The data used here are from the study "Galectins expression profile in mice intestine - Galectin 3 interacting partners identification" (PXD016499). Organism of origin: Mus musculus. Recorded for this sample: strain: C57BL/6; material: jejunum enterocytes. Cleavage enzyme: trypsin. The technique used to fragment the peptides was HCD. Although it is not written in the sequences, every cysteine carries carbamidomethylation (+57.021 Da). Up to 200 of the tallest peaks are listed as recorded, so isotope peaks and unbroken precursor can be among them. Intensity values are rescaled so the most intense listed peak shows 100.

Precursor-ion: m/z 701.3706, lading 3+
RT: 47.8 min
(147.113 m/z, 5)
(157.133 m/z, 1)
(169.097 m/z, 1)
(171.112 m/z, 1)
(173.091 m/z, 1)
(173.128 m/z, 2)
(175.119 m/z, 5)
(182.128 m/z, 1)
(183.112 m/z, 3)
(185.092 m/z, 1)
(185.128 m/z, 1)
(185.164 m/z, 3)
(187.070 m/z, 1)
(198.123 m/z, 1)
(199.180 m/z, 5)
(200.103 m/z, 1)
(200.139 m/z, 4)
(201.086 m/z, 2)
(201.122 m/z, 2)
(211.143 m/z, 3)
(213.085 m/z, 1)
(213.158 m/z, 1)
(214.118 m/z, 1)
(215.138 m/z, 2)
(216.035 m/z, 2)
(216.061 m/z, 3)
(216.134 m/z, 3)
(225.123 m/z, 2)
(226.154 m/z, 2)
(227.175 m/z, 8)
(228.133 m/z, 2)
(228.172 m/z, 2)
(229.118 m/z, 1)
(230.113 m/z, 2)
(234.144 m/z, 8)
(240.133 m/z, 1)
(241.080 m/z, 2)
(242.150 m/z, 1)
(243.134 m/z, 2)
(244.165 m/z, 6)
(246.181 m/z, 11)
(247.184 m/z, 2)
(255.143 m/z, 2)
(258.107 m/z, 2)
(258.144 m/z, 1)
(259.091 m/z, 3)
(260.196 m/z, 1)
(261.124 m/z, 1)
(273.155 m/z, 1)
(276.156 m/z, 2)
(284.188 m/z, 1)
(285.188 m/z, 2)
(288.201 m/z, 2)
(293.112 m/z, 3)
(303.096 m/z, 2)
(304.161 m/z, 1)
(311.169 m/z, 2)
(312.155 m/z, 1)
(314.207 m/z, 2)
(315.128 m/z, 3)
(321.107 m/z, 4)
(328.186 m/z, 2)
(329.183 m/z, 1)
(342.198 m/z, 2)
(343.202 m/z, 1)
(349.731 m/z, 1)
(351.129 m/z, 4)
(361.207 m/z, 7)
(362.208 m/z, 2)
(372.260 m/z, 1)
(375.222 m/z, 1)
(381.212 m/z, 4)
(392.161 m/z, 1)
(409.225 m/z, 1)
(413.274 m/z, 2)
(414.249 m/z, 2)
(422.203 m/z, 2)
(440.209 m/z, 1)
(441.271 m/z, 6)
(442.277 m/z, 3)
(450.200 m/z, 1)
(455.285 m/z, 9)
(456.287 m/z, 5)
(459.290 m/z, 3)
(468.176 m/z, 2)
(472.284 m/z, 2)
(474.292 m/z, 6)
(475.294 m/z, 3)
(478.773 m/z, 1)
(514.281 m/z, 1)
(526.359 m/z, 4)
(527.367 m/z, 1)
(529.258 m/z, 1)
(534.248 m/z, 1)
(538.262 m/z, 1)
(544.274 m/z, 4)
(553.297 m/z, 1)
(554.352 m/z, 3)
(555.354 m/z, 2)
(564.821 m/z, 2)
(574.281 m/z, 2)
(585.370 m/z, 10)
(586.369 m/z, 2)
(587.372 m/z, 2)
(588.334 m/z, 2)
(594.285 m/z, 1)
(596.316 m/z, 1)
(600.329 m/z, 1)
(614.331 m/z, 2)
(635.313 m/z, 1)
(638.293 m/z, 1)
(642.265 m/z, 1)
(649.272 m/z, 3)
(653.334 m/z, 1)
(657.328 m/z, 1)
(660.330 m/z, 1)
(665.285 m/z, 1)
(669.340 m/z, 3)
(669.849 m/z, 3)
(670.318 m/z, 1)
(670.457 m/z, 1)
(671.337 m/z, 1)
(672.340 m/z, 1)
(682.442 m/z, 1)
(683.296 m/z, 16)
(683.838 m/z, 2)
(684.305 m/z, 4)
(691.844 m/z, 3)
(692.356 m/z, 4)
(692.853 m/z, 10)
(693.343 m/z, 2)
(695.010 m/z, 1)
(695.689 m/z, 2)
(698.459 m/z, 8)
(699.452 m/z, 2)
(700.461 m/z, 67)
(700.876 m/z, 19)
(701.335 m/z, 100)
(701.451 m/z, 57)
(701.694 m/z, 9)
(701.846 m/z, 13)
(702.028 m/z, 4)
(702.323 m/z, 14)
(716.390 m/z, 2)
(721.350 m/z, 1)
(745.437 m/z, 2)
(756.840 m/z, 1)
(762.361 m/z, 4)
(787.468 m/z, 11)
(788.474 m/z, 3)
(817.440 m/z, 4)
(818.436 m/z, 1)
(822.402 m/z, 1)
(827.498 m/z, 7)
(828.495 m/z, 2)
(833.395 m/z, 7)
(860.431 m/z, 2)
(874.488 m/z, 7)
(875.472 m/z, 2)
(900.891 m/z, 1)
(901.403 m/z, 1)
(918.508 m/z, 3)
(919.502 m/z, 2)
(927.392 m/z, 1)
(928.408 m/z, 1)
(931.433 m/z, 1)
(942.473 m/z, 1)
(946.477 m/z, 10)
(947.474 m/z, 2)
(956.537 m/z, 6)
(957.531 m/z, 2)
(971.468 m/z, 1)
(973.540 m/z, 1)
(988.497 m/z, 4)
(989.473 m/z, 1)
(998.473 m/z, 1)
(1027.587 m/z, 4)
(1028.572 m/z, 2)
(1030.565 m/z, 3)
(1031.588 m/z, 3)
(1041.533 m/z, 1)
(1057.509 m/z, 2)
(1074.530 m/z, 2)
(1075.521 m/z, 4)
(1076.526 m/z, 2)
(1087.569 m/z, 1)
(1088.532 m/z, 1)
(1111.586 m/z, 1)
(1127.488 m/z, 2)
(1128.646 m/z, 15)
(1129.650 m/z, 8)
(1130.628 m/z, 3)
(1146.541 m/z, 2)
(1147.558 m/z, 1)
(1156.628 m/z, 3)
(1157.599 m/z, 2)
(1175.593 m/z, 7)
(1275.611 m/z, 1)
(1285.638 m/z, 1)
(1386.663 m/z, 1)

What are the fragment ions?
mz,ion
585.370,b5
946.477,y8
698.459,b6
827.498,b7
244.165,y2
956.537,b8
147.113,y1
817.440,y7
1027.587,b9
1075.521,y9
1156.628,b10
459.290,y4
588.334,y5
716.390,y6
947.474,y8 13C
1146.541,y10
586.369,b5 13C
228.133,b4-NH3++
1057.509,y9-H2O
828.495,b7 13C
695.689,prec-NH3+++
226.154,y2-H2O
414.249,b7++
472.284,b4
1076.526,y9 13C
1275.611,y11
409.225,y7++
1285.638,b11
478.773,b8++
372.260,y3
529.258,y9-H2O++
818.436,y7 13C
284.188,b5-H2O++
822.402,b14++
670.457,a6
538.262,y9++
638.293,y11++
349.731,b6++

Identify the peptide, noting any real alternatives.
RLTTIIEEAEETQESKPK
Reliability: almost certain, 99%
Other possibilities: none

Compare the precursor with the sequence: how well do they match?
The computed m/z is 701.3707; the error is therefore -0.1 ppm.

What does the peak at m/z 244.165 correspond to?
m/z 244.165 is y2: the last 2 residues (PK), charge 1+.

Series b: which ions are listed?
b4, b5, b6, b7, b8, b9, b10, b11 and b14.